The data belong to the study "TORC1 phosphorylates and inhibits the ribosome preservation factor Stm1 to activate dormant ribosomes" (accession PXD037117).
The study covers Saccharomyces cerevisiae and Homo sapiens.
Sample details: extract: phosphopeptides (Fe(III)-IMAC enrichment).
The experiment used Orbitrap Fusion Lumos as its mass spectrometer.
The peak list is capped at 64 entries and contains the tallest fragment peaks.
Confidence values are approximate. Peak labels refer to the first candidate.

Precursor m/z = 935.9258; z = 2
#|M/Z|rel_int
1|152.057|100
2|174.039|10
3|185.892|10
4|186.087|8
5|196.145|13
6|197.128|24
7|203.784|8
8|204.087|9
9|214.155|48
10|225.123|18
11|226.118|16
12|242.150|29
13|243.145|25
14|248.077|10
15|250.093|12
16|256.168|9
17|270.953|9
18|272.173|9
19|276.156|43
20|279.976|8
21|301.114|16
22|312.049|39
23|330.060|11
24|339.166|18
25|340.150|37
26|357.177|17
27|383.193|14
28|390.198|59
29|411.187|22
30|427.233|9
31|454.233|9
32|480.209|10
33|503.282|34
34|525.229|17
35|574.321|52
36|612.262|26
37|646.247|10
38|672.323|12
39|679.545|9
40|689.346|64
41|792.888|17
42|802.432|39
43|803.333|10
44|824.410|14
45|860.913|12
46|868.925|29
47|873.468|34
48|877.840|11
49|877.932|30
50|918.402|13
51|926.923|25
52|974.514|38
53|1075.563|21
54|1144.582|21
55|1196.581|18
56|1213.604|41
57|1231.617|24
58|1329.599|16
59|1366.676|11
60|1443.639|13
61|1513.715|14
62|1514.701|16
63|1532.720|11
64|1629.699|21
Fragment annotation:
mz,ion
689.346,y6
390.198,y3
574.321,y5
214.155,a2
276.156,y2
802.432,y7
974.514,y9
340.150,b3-NH3
873.468,y8
503.282,y4
242.150,b2
612.262,b6-NH3
243.145,internal NK
926.923,prec-H2O^2+
1231.617,y12-H3PO4
411.187,b4-NH3
1629.699,y15
1144.582,y11-H3PO4
1075.563,y10
225.123,b2-NH3
339.166,b3-H2O
525.229,b5-NH3
357.177,b3
1329.599,y12
301.114,internal DAN
1443.639,y13
672.323,y6-NH3
186.087,internal AN
Shortlist:
1. QLDANSS(ph)TTALDALNKE | probable
Elemental formula: C73H124N21O34P
Precursor mass error: +0.7 ppm
Intensity explained: 57%
Neutral mass: 1869.837 Da
Residues whose order the peaks leave open: Q1-L2, S6-S7, K16-E17